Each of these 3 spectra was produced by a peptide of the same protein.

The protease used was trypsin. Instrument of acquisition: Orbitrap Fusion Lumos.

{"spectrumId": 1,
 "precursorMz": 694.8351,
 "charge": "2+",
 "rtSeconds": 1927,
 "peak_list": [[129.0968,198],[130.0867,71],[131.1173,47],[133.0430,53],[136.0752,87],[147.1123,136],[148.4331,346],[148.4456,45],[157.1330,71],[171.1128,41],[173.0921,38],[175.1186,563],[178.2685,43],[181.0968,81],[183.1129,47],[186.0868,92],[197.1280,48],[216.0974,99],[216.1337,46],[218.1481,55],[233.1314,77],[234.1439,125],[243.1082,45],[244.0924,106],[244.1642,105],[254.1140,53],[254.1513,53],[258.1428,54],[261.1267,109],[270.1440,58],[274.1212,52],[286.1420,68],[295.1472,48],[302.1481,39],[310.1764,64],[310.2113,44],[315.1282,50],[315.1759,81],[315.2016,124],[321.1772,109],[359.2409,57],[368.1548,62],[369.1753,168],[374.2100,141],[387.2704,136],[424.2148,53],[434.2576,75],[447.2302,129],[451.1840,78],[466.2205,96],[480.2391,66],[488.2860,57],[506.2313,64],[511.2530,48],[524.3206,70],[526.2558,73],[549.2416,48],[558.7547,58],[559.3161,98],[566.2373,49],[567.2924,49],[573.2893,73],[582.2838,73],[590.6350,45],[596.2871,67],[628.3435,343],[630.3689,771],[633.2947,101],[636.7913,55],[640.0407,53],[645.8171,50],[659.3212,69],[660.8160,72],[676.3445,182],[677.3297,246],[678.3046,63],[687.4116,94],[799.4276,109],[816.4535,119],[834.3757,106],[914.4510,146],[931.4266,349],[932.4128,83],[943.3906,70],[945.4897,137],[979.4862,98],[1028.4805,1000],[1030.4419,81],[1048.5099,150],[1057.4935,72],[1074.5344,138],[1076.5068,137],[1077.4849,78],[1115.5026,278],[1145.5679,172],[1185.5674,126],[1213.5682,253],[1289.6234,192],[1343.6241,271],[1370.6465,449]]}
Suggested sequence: NEAEEEKAEIAR 0.99
Peak identities:
* 175.1186 = y1
* 1145.5679 = y10
* 1074.5344 = y9
* 945.4897 = y8
* 816.4535 = y7
* 799.4276 = y7-NH3
* 244.0924 = b2
* 216.0974 = a2
* 559.3161 = y5
* 687.4116 = y6
* 1030.4419 = b9
* 573.2893 = y10²⁺
* 488.2860 = y4
* 359.2409 = y3
* 315.1282 = b3

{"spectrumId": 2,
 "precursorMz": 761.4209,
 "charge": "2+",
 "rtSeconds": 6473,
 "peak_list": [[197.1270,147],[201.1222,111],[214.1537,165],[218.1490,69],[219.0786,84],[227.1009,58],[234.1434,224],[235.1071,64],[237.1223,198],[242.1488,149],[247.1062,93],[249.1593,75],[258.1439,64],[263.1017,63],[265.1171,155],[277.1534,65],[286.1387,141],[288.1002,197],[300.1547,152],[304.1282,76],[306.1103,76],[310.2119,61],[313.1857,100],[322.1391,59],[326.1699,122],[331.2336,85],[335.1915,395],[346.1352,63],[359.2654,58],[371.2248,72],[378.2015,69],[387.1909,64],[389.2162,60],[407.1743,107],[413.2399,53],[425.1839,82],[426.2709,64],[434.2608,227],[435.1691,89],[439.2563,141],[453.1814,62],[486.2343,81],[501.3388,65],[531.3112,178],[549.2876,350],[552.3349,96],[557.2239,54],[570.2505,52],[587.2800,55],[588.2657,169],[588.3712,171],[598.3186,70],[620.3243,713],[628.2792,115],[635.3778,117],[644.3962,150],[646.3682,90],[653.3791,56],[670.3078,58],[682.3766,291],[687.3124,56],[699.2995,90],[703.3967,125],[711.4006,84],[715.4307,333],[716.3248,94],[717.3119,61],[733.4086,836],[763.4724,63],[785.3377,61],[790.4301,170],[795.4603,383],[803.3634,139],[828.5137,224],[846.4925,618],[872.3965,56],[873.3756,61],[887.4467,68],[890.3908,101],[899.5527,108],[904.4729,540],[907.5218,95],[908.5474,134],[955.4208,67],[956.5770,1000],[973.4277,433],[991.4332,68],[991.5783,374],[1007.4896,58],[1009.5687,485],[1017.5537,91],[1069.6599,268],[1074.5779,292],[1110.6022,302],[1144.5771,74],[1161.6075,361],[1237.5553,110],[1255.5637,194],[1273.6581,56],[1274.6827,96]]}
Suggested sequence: MSSFIGAIAIGDLVK 0.99
Peak identities:
* 956.5770 = y10
* 715.4307 = y7
* 1069.6599 = y11
* 828.5137 = y8
* 288.1002 = b3-H2O
* 531.3112 = y5
* 644.3962 = y6
* 899.5527 = y9
* 435.1691 = b4-H2O
* 219.0786 = b2
* 425.1839 = a4
* 306.1103 = b3
* 453.1814 = b4
* 359.2654 = y3
Likely interfering peptide: QLFDTESSTYTYLLADVTSK [z=3] - y2 234.1434, b2 242.1488, y3 335.1915, b3 389.2162, y4 434.2608, y5 549.2876, y6 620.3243, y7 733.4086, y8 846.4925, y10 1110.6022, y11 1273.6581

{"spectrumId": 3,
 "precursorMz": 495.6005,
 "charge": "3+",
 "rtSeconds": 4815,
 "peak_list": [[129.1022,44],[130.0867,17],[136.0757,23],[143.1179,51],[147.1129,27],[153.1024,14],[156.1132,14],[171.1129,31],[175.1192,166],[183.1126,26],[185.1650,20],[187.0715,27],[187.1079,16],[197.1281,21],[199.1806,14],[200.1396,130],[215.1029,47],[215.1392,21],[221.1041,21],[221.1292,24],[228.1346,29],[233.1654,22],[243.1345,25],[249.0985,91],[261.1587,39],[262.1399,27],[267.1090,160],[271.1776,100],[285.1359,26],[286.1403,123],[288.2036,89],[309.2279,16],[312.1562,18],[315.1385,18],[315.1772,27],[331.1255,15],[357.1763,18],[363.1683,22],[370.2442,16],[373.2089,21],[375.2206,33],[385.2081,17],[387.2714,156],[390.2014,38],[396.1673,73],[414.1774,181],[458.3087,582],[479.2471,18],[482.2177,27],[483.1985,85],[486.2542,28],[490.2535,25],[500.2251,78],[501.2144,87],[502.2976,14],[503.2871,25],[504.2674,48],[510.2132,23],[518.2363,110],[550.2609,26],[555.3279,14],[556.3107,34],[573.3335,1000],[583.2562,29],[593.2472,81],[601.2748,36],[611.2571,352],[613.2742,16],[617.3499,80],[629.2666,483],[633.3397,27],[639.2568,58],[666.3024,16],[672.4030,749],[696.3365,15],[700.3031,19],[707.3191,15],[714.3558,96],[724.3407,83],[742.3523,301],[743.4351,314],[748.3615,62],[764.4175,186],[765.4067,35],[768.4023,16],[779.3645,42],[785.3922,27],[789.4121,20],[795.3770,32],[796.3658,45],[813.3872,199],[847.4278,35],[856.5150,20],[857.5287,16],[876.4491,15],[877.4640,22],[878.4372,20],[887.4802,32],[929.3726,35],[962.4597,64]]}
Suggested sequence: EHFSQLAVDAVLR 0.99
Peak identities:
* 573.3335 = y5
* 672.4030 = y6
* 458.3087 = y4
* 629.2666 = b5
* 611.2571 = b5-H2O
* 743.4351 = y7
* 742.3523 = b6
* 813.3872 = b7
* 414.1774 = b3
* 175.1192 = y1
* 267.1090 = b2
* 387.2714 = y3
* 286.1403 = AVD internal
* 271.1776 = y2-NH3
* 714.3558 = a6
* 249.0985 = b2-H2O
* 288.2036 = y2
* 501.2144 = b4
* 483.1985 = b4-H2O
* 724.3407 = b6-H2O
* 500.2251 = HFSQ internal
* 396.1673 = b3-H2O
* 143.1179 = AV-CO internal
* 215.1029 = VD internal
* 796.3658 = b7-NH3
* 601.2748 = a5
* 556.3107 = y5-NH3
* 795.3770 = b7-H2O
* 171.1129 = AV internal
* 785.3922 = a7
* 187.0715 = DA internal
* 285.1359 = HF internal
* 363.1683 = b6-NH3²⁺
* 315.1385 = b5²⁺
* 357.1763 = AVDA internal
* 385.2081 = VDAV internal
* 370.2442 = y3-NH3
* 187.1079 = VD-CO internal
* 555.3279 = y5-H2O

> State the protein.
T-complex protein 1 subunit beta (g.11956, A0A1B6GB87, Cuerna arida).

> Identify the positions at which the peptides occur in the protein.
NEAEEEKAEIAR (12-23), MSSFIGAIAIGDLVK (24-38), EHFSQLAVDAVLR (176-188).

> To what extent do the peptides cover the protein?
Of 534 residues, they cover 40 (7%).